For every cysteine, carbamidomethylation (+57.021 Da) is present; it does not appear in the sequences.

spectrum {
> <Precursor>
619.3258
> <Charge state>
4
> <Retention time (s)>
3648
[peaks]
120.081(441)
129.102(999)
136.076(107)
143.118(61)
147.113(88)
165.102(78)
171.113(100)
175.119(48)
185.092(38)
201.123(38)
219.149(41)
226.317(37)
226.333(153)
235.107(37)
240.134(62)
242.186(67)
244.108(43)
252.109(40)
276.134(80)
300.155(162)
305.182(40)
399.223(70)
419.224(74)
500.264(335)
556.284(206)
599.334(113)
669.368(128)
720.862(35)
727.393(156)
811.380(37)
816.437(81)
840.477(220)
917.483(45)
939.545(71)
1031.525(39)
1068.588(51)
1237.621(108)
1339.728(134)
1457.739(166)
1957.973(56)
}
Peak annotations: 129.102 [y_1-H2O], 120.081 [imm(F)], 556.284 [y_5], 1457.739 [y_13], 669.368 [y_6], 147.113 [y_1], 816.437 [y_7], 419.224 [y_4], 242.186 [b_2], 1957.973 [y_17], 917.483 [y_8], 305.182 [y_3], 1031.525 [y_9], 720.862 [y_13-NH3++]
Candidate peptides:
1) LKFQGWEKPSLENTFIHNTGK: 99%
Elemental formula: C114H172N30O32
Monoisotopic mass: 2473.2754 Da
Precursor mass error: -0.5 ppm
Backbone bonds with an ion: 11 of 20
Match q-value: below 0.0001
Protein: Receptor-type tyrosine-protein phosphatase zeta (Ptprz1, Q62656)
Location: 80-100
Taxon: Rattus norvegicus
Precursor neutral mass: 2473.274 Da
Order not fixed by the main ion series: L1-K2, F3-Q4, G5-K8, P9-E12, T19-G20
Probably co-isolated: VAEVLQVPPMR, 2+, precursor 619.85. Ions: 171.113 [b_2], 175.119 [y_1], 300.155 [b_3], 399.223 [b_4], 500.264 [y_4], 599.334 [y_5], 727.393 [y_6], 840.477 [y_7], 939.545 [y_8], 1068.588 [y_9]

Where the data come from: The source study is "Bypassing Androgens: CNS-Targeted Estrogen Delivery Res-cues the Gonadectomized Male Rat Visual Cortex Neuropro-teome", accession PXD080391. The biological source of the sample is Rattus norvegicus. Digestion enzyme: trypsin. MS instrument: Orbitrap Exploris 480.